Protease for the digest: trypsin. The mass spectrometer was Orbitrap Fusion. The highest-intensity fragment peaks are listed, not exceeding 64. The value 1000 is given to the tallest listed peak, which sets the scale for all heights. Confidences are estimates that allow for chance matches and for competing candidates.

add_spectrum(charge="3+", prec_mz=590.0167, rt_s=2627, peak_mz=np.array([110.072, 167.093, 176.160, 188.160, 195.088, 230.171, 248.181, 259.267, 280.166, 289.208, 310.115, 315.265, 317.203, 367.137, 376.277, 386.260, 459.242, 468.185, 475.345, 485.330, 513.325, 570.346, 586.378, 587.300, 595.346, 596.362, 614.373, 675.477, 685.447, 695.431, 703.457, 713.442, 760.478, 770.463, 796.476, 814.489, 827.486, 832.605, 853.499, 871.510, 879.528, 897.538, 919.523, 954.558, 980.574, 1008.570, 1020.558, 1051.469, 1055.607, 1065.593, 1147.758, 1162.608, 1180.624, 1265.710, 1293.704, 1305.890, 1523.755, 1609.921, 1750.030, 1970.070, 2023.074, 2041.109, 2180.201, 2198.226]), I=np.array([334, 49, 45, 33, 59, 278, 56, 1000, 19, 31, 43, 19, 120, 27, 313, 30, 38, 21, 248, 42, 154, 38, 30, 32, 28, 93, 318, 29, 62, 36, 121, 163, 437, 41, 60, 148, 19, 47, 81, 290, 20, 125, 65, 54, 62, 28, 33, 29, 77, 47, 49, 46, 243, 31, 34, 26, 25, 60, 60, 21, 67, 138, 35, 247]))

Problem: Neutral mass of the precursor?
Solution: From (m/z − 1.00728) × 3 we get 1767.028 Da.

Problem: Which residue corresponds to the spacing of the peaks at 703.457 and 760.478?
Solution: The peaks are 57.021 apart, matching glycine (G) with residue mass 57.021.

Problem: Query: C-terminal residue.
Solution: Lysine, K.

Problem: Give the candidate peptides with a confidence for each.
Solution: (tmt)-SPVTVTGHGDIVK(tmt)
Estimated confidence: confident
Competing matches: none in contention

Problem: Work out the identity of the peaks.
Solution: 376.277 (y1), 475.345 (y2), 703.457 (y4), 760.478 (y5), 897.538 (y6), 954.558 (y7), 1055.607 (y8), 317.203 (b1), 513.325 (b3), 614.373 (b4), 713.442 (b5), 814.489 (b6), 871.510 (b7), 1008.570 (b8), 1065.593 (b9), 1180.624 (b10), 1293.704 (b11), 685.447 (y4-H2O), 879.528 (y6-H2O), 596.362 (b4-H2O), 695.431 (b5-H2O), 796.476 (b6-H2O), 853.499 (b7-H2O), 1162.608 (b10-H2O), 289.208 (a1), 386.260 (a2), 485.330 (a3), 586.378 (a4), 980.574 (a8), 1265.710 (a11), 167.093 (GH-CO internal), 195.088 (GH internal), 310.115 (HGD internal), 367.137 (GHGD internal), 110.072 (immonium H), 230.171 (cleaved tag)

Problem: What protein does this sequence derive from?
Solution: Oxaloacetate tautomerase YisK (yisK, O06724), residues 124 to 136.

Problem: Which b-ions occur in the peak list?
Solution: b1, b3, b4, b5, b6, b7, b8, b9, b10 and b11.

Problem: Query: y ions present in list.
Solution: y1, y2, y4, y5, y6, y7 and y8.